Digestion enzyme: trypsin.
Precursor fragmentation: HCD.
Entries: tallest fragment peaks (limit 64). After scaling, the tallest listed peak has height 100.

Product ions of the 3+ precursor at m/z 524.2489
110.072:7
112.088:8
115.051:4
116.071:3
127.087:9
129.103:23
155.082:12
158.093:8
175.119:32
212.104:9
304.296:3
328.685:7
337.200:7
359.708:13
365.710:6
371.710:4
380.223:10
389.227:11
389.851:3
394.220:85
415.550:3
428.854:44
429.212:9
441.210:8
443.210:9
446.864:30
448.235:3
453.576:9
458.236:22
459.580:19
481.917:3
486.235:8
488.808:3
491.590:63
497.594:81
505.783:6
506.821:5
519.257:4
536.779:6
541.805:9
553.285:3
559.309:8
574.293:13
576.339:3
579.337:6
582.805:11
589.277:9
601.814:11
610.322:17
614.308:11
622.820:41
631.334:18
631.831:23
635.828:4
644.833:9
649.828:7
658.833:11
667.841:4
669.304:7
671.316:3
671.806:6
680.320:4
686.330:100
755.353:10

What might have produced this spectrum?
GGPPPRRS[Phospho]PMGPER (confidence 99%)

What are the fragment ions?
| m/z | ion |
|---|---|
| 686.330 | y6 |
| 394.220 | b8-98(2+) |
| 491.590 | parent-98(3+) |
| 175.119 | y1 |
| 631.831 | y11-98(2+) M+1 |
| 458.236 | y4 |
| 631.334 | y11-98(2+) |
| 359.708 | b7(2+) |
| 155.082 | internal GP |
| 582.805 | y10-98(2+) |
| 755.353 | y7-98 |
| 589.277 | y5 |
| 127.087 | internal GP-28 |
| 212.104 | b3 |
| 443.210 | b8(2+) |
| 486.235 | y12(3+) |
| 112.088 | R-17 immonium |
| 441.210 | y4-17 |
| 158.093 | y1-17 |
| 649.828 | b13-98(2+) |
| 669.304 | y6-17 |
| 671.806 | y11-17(2+) |
| 536.779 | b11-98(2+) |
| 115.051 | b2 |
| 680.320 | y11(2+) |
| 671.316 | y11-18(2+) |